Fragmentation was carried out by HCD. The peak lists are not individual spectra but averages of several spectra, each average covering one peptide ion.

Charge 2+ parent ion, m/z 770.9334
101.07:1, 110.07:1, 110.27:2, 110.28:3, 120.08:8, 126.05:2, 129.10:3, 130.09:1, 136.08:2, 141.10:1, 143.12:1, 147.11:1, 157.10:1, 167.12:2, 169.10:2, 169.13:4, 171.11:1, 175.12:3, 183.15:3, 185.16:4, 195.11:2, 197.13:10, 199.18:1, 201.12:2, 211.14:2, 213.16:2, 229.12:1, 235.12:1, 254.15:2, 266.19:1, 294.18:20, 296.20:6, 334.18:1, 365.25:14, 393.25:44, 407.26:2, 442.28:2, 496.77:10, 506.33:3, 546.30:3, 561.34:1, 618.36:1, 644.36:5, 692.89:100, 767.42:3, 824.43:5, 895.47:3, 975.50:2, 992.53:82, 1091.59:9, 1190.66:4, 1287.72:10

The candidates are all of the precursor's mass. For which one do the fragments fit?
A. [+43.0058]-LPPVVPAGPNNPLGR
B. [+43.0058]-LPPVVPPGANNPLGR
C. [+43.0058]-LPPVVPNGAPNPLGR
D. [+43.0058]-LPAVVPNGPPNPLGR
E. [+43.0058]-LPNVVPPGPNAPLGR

A

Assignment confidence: very strong
Interpreted peaks: 129.10 (a(1)) | 141.10 (internal PA-CO) | 143.12 (internal LG-CO) | 157.10 (b(1)) | 167.12 (internal PP-CO) | 169.10 (internal PA) | 169.13 (internal PV-CO) | 171.11 (internal LG) | 175.12 (y(1)) | 183.15 (internal PL-CO) | 195.11 (internal PP) | 197.13 (internal PV) | 211.14 (internal PL) | 254.15 (b(2)) | 294.18 (internal PPV) | 296.20 (internal PVV) | 393.25 (internal PPVV) | 442.28 (y(4)) | 496.77 (y(10) 2+) | 546.30 (y(11) 2+) | 561.34 (internal PPVVPA) | 644.36 (y(13) 2+) | 692.89 (y(14) 2+) | 767.42 (y(7)) | 824.43 (y(8)) | 895.47 (y(9)) | 975.50 (y(10)-NH3) | 992.53 (y(10)) | 1091.59 (y(11)) | 1190.66 (y(12)) | 1287.72 (y(13))